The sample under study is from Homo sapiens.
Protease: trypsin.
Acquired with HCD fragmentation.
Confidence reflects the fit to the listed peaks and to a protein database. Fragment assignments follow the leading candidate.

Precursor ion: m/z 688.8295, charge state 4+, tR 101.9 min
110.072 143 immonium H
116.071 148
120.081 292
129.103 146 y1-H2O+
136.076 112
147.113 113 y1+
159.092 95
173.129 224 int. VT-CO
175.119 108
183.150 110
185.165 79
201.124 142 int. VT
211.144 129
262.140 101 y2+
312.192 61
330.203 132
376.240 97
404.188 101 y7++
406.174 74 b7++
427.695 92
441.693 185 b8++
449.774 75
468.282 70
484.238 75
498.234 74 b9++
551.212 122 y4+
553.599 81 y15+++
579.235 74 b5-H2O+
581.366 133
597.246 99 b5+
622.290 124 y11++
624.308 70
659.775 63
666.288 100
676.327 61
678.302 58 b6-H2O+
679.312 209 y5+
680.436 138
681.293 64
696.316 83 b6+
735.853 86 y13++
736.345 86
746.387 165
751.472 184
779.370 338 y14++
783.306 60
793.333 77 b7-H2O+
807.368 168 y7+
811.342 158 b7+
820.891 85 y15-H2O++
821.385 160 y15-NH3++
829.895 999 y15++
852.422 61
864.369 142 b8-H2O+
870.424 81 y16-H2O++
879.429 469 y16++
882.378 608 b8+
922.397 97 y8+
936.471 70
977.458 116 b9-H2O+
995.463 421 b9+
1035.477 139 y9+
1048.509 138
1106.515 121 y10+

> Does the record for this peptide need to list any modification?
Yes. Mods: carbamidomethylation on C2 and carbamidomethylation on C22.

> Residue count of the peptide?
It has 25 residues.

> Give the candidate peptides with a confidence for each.
EC[Carbamidomethyl]HGLVDALVTSINHALDAGKC[Carbamidomethyl]EDK [99%]

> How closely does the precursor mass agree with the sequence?
Calculated m/z: 688.8312; error: -2.4 ppm.